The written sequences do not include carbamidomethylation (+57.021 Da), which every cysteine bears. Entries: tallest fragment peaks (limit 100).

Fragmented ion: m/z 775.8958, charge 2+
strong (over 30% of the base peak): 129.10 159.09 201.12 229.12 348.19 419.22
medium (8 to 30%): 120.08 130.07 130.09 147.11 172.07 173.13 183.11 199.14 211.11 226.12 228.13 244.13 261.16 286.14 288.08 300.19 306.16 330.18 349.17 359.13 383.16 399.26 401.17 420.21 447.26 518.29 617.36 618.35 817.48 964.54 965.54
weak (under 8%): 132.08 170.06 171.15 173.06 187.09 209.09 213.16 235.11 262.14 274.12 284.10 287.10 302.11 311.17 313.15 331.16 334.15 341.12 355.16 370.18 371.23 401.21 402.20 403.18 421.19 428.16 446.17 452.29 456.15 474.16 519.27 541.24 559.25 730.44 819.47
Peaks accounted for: 147.11 [y1 +K] | 261.16 [y2 +N] | 348.19 [y3 +S] | 419.22 [y4 +A] | 518.29 [y5 +V] | 617.36 [y6 +V] | 730.44 [y7 +I] | 817.48 [y8 +S] | 964.54 [y9 +F] | 229.12 [b2 +LN(+0.98)] | 286.14 [b3 +G] | 401.17 [b4 +D] | 129.10 [y1-18] | 130.09 [y1-17] | 244.13 [y2-17] | 330.18 [y3-18] | 331.16 [y3-17] | 401.21 [y4-18] | 402.20 [y4-17] | 211.11 [b2-18] | 383.16 [b4-18] | 201.12 [a2] | 171.15 [internal VV-28] | 173.06 [internal N(+0.98)G] | 199.14 [internal VV] | 213.16 [internal IV] | 235.11 [internal FS] | 274.12 [internal DW-28] | 288.08 [internal N(+0.98)GD] | 300.19 [internal SIV] | 302.11 [internal DW] | 306.16 [internal WF-28] | 334.15 [internal WF] | 359.13 [internal GDW] | 399.26 [internal SIVV] | 403.18 [internal WFS-18] | 421.19 [internal WFS] | 447.26 [internal FSIV] | 474.16 [internal N(+0.98)GDW] | 120.08 [immonium F] | 159.09 [immonium W] | 965.54 [y9 13C]
Sequence: LN(+0.98)GDWFSIVVASNK (confident)
PTMs: deamidation on N2 | Theoretical neutral mass: 1549.7777 Da | Mass error: -0.4 ppm | Intensity explained: 76% | Bonds covered: 12 of 13 | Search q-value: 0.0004 | Neutral mass: 1549.777 Da

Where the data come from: Taxon: Rattus norvegicus. The sample: method: nanoLC-MS/MS, data-dependent acquisition, label-free. Digestion protease: trypsin.